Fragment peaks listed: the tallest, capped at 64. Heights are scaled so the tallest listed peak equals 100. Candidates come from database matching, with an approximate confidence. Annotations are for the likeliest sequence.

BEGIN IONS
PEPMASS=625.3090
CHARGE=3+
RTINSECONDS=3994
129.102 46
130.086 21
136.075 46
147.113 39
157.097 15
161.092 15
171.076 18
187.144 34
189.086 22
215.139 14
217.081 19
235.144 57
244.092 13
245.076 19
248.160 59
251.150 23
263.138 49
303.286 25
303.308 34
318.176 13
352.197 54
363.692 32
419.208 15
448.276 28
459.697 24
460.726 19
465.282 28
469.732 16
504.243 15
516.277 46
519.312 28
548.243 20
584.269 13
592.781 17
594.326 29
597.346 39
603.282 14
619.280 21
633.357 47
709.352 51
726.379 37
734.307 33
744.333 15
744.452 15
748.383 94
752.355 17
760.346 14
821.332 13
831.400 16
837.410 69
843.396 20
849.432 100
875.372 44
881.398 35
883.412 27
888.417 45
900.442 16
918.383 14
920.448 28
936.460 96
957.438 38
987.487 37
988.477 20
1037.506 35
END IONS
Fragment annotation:
  147.113 y1
  248.160 y2
  448.276 y4
  519.312 y5
  633.357 y6
  748.383 y7
  849.432 y8
  936.460 y9
  1037.506 y10
  215.139 b2
  352.197 b3
  465.282 b4
  594.326 b5
  709.352 b6
  837.410 b7
  419.208 b7^2
  469.732 b8^2
  129.102 y1-18
  130.086 y1-17
  920.448 b8-18
  460.726 b8-18^2
  504.243 b9-18^2
  187.144 a2
  161.092 TS-28 internal
  171.076 TS-18 internal
  189.086 TS internal
  217.081 TD internal
  244.092 DQ internal
  245.076 ED internal
  251.150 LH internal
What it could be:
1) TLHLEDQTSTDNASITK (near certain)
Modifications: none | Molecular formula: C77H128N22O32 | Calculated mass: 1872.9065 Da | Explained intensity: 54% | Cleavages seen: 14 of 16 | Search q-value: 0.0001 | Protein match: Zinc finger, C3H1-type containing (Zfc3h1, B2RT41) | Protein positions: 267-283 | Order not fixed by the main ion series: T1-L2, S14-I15

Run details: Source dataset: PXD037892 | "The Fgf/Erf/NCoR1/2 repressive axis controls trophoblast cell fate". Source species: Mus musculus. Sample details: strain: TSGFP trophoblast stem cell line; material: trophoblast stem cells; genotype: Tbl1x-3xFlag overexpression; treatment: PD0325901; dose: 3 µM; extract: anti-FLAG co-immunoprecipitation of nuclear extract, on-bead digest; method: Q Exactive HF. The enzyme used for digestion was trypsin. Which fragmentation method? HCD.